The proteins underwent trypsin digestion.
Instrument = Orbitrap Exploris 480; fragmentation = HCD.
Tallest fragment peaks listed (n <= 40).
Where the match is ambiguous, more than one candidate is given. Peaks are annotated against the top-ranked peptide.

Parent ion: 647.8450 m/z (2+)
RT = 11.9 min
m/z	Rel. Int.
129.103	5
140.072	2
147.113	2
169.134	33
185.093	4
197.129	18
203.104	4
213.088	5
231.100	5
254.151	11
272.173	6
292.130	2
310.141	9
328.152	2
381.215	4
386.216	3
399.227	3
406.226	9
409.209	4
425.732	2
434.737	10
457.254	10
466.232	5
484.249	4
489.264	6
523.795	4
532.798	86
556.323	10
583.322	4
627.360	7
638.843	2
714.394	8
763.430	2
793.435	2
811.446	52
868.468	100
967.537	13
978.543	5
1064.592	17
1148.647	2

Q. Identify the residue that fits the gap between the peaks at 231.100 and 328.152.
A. The observed gap, 97.052, agrees with the residue mass of proline (P), 97.053.

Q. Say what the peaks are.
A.
| m/z | ion |
|---|---|
| 868.47 | y9 |
| 532.80 | y11^2 |
| 811.45 | y8 |
| 169.13 | internal PV-CO |
| 197.13 | internal PV |
| 1064.59 | y11 |
| 967.54 | y10 |
| 254.15 | internal PVG |
| 457.25 | y4 |
| 556.32 | y5 |
| 434.74 | y9^2 |
| 406.23 | y8^2 |
| 310.14 | b3-H2O |
| 714.39 | y7 |
| 627.36 | y6 |
| 272.17 | y2 |
| 466.23 | b5-H2O |
| 213.09 | b2-H2O |
| 231.10 | b2 |
| 203.10 | a2 |
| 583.32 | y12^2 |
| 185.09 | internal PS |
| 409.21 | b4-H2O |
| 523.80 | y11-H2O^2 |
| 386.22 | y3 |
| 638.84 | prec-H2O^2 |
| 793.44 | y8-H2O |
| 425.73 | y9-H2O^2 |
| 328.15 | b3 |

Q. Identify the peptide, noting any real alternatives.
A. ETPVGPSAVANPR
Probability: 99%
Alternative assignments: none